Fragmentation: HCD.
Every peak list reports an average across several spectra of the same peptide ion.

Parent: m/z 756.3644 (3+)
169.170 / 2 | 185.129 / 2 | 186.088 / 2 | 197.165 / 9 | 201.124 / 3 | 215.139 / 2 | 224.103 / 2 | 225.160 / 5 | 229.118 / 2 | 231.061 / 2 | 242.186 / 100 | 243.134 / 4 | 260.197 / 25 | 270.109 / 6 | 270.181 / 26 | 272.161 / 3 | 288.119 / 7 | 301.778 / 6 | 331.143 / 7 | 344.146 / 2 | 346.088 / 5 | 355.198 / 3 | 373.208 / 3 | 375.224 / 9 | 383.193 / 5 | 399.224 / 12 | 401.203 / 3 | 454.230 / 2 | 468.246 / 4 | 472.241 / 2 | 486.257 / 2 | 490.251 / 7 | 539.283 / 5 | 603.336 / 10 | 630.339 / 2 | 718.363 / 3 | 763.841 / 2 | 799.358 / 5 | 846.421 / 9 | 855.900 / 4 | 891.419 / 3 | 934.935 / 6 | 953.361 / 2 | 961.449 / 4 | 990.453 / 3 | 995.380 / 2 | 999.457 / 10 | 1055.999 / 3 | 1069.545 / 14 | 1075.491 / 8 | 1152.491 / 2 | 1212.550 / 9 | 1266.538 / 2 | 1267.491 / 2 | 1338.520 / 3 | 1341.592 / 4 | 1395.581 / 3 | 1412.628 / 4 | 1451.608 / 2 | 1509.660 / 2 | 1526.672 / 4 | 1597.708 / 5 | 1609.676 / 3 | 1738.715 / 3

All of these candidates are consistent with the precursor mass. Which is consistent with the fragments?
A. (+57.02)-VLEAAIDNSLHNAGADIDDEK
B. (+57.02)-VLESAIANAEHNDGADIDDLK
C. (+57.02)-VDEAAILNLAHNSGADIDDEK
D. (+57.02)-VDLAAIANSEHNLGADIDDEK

Chosen: B ((+57.02)-VLESAIANAEHNDGADIDDLK). Matched b and y ions: 5 for A, 23 for B, 1 for C and 1 for D.

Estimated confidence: 0.99
Identified fragments: [(242.186, "a2"), (270.181, "b2"), (260.197, "y2"), (399.224, "b3"), (999.457, "y19++"), (603.336, "y5"), (1212.550, "y11"), (846.421, "y8"), (375.224, "y3"), (1075.491, "y10"), (490.251, "y4"), (288.119, "ESA internal"), (934.935, "y18++"), (270.109, "ESA-H2O internal"), (799.358, "y15++"), (539.283, "b5-H2O"), (1597.708, "y15"), (1341.592, "y12"), (1526.672, "y14"), (468.246, "b4-H2O"), (961.449, "y9"), (1412.628, "y13"), (855.900, "y16++"), (243.134, "LE internal"), (401.203, "LESA internal"), (990.453, "y19-H2O++"), (718.363, "y6"), (1055.999, "y20++"), (272.161, "SAI internal"), (891.419, "y17++"), (201.124, "DI-CO internal"), (231.061, "DD internal"), (486.257, "b4"), (186.088, "AN internal"), (472.241, "y4-H2O"), (344.146, "DID internal"), (229.118, "DI internal"), (763.841, "y14++"), (215.139, "LE-CO internal"), (185.129, "AI internal")]